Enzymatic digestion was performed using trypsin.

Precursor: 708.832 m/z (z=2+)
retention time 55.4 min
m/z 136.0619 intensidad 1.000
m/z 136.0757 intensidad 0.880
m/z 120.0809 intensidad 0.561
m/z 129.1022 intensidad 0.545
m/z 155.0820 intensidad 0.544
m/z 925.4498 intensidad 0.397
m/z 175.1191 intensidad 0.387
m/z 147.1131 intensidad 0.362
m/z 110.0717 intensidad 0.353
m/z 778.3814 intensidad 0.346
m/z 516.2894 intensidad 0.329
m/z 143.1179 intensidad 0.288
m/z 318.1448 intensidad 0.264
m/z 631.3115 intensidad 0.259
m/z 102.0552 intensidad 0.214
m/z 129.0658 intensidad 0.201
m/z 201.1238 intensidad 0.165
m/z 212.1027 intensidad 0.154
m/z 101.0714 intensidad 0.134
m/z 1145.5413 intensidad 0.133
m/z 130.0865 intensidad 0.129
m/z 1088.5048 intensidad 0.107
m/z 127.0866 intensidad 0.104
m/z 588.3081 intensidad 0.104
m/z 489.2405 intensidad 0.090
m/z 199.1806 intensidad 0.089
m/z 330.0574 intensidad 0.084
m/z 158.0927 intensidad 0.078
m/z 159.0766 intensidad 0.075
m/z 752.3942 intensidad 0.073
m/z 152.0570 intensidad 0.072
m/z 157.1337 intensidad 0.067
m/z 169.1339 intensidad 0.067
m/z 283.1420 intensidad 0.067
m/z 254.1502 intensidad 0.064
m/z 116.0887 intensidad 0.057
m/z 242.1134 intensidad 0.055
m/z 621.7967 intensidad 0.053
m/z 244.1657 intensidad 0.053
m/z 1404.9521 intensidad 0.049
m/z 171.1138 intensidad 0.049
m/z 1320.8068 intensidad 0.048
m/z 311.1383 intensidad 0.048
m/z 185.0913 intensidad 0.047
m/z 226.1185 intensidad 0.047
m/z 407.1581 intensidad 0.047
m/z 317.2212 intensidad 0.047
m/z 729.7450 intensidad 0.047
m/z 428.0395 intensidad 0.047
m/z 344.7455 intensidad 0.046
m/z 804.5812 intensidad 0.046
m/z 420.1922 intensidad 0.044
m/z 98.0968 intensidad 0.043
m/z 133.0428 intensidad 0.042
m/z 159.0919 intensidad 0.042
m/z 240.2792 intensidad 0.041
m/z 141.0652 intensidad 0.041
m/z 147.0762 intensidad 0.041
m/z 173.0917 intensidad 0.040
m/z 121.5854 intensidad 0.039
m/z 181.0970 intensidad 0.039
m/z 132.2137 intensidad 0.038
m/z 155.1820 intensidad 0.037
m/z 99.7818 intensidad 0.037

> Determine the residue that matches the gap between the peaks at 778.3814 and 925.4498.
The difference is 147.0684, which corresponds to phenylalanine (F), residue mass 147.0684.

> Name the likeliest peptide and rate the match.
SSPGYFFDVQNR
Chance of being right: 99%

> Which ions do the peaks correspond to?
136.0757: immonium Y; 120.0809: immonium F; 925.4498: y7; 175.1191: y1; 778.3814: y6; 516.2894: y4; 318.1448: internal-PGY; 631.3115: y5; 101.0714: immonium Q; 1145.5413: y9; 1088.5048: y8; 158.0927: y1-NH3; 242.1134: internal-SPG; 621.7967: y10²⁺; 311.1383: b4-H2O; 147.0762: a2

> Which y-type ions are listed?
y1, y4, y5, y6, y7, y8, y9 and y10.

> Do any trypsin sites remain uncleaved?
The peptide contains none.